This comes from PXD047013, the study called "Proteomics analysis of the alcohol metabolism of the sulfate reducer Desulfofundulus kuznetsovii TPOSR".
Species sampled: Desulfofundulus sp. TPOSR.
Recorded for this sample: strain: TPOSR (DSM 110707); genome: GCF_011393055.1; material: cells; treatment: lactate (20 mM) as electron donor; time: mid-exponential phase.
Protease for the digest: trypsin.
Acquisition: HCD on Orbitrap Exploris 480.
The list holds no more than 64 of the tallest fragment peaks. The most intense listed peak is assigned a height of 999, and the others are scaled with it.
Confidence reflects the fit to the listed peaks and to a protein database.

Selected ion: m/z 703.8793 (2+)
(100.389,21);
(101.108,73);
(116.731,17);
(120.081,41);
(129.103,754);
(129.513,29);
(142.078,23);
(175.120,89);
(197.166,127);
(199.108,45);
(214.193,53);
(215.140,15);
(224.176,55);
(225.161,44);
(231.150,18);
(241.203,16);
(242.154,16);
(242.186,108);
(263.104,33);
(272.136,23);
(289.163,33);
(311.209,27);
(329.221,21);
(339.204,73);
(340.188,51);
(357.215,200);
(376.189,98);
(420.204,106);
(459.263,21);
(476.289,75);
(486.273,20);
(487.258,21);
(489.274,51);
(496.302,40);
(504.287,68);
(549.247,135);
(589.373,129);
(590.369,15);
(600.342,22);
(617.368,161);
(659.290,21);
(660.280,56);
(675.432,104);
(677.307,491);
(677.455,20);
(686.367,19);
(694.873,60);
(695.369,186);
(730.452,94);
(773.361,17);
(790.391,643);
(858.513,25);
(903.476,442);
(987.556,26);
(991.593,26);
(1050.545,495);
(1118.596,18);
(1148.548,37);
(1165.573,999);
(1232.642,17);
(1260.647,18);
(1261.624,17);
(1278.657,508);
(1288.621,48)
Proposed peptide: KLDFLIQEMNR
Posterior probability: 99%
Next best: none in contention
Mods: none
Chemical formula: C62H103N17O18S
Monoisotopic mass: 1405.7388 Da
Precursor error: +3.7 ppm
Explained intensity: 81%
Cleavages seen: 10 of 10
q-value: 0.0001
Protein: TIGR00255 family protein (SAMN02745219_00478, A0A1M6BQM2)
Location: 246-256
Precursor neutral mass: 1405.744 Da
What each peak is:
175.120	y1
289.163	y2
420.204	y3
549.247	y4
677.307	y5
790.391	y6
903.476	y7
1050.545	y8
1165.573	y9
1278.657	y10
242.186	b2
357.215	b3
504.287	b4
617.368	b5
730.452	b6
858.513	b7
987.556	b8
1118.596	b9
1232.642	b10
272.136	y2-NH3
659.290	y5-H2O
660.280	y5-NH3
773.361	y6-NH3
1148.548	y9-NH3
1260.647	y10-H2O
1261.624	y10-NH3
224.176	b2-H2O
225.161	b2-NH3
339.204	b3-H2O
340.188	b3-NH3
486.273	b4-H2O
487.258	b4-NH3
600.342	b5-NH3
101.108	a1
214.193	a2
329.221	a3
476.289	a4
589.373	a5
694.873	prec-H2O(2+)
695.369	prec-NH3(2+)
263.104	int(DF)
376.189	int(LDF)
489.274	int(LDFL)
120.081	F immonium